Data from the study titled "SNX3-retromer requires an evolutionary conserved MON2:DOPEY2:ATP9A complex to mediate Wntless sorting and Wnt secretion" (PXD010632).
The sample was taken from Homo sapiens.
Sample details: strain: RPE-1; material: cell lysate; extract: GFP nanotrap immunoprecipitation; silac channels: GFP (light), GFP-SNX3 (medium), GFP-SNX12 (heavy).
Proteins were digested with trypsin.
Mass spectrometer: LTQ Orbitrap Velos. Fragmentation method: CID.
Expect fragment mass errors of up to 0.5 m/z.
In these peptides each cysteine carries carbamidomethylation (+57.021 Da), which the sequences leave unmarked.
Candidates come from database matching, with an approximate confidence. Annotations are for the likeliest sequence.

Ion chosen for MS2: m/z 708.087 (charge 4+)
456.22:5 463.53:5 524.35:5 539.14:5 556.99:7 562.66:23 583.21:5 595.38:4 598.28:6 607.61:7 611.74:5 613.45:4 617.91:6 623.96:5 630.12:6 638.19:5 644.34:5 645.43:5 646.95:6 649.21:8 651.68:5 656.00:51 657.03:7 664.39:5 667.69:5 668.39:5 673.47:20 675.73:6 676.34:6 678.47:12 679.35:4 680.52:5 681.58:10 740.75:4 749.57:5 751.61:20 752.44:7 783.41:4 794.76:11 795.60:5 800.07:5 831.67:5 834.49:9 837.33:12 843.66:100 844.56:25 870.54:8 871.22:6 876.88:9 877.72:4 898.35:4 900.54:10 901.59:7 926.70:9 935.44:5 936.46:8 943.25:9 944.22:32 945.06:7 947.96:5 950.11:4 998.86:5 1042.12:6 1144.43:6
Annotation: y14++ at 751.61; y15++ at 794.76; y16++ at 843.66; y16+++ at 562.66; y17++ at 900.54; y18++ at 944.22; y20++ at 1042.12; y26+++ at 876.88; b10 at 943.25; b12 at 1144.43; y16-H2O++ at 834.49; b14-H2O++ at 656.00
First choice: NSTGSQDGPVSNPSSSNSSQDSLHK(+8.01)APK(+8.01) (prob. 0.90)
Mods: a heavy SILAC label on K25 and a heavy SILAC label on K28
Theoretical neutral mass: 2828.3144 Da
Intensity explained: 46%
Bond coverage: 7 of 27
Organism: Homo sapiens
Order taken from the database: N1-S2, T3-G8, P9-V10, S15-K28